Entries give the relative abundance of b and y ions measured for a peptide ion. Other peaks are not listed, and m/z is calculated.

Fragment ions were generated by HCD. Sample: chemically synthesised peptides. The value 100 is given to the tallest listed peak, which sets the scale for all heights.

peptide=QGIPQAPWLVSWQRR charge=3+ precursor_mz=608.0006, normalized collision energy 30
175.119	1 y1
186.087	8 b2
299.171	13 b3
614.341	9 y9(2+)
649.859	13 y10(2+)
713.889	7 y11(2+)
762.415	100 y12(2+)
818.957	3 y13(2+)
847.468	3 y14(2+)

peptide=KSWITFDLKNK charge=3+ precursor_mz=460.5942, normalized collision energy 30
147.113	9 y1
216.134	9 b2
251.671	88 y4(2+)
261.156	42 y2
309.184	14 y5(2+)
382.719	21 y6(2+)
389.251	56 y3
402.214	14 b3
433.243	12 y7(2+)
489.785	5 y8(2+)
502.335	42 y4
515.298	40 b4
560.313	7 b9(2+)
582.824	14 y9(2+)
616.345	28 b5
617.362	100 y5
626.340	35 y10(2+)
764.430	53 y6
865.478	61 y7
878.441	19 b7
978.562	21 y8

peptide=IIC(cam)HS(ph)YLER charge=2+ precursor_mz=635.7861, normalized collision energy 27
175.119	25 y1
227.175	23 b2
304.162	11 y2
387.206	20 b3
417.246	8 y3
442.687	16 y6(2+)
522.702	100 y7(2+)
524.265	7 b4
579.244	63 y8(2+)
580.309	15 y4
691.263	4 b5
747.307	15 y5
884.366	11 y6
967.411	6 b7
1044.397	24 y7
1096.453	9 b8

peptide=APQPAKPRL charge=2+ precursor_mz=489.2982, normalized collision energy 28
169.097	8 b2
297.156	8 b3
341.224	9 y6(2+)
385.256	7 y3
405.253	4 y7(2+)
423.751	2 b8(2+)
453.780	30 y8(2+)
513.351	2 y4
584.388	4 y5
681.441	100 y6
809.499	16 y7